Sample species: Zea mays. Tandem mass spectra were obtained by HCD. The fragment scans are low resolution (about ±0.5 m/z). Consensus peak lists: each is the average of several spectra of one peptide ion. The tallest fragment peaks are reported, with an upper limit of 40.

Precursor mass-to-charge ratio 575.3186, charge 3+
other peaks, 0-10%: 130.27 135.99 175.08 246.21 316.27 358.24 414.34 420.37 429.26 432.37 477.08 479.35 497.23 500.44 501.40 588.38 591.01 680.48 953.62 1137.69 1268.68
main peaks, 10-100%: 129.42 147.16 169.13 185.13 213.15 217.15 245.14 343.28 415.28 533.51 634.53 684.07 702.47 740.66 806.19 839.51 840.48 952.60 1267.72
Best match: LMLVSDILHNSSAPVK
Certainty: very strong, 99%
Mods: none | Cleavages seen: 15 of 15
Explained peaks: y1 (147.16); a2 (217.15); b2 (245.14); y2 (246.21); y3 (343.28); b3 (358.24); y4 (414.34); y8²⁺ (420.37); a4 (429.26); y9²⁺ (477.08); y5 (501.40); y10²⁺ (533.51); y6 (588.38); y11²⁺ (591.01); y12²⁺ (634.53); y13²⁺ (684.07); y7 (702.47); y14²⁺ (740.66); y15²⁺ (806.19); y8 (839.51); y8 M+1 (840.48); y9 (952.60); y9 M+1 (953.62); y12 (1267.72); y12 M+1 (1268.68)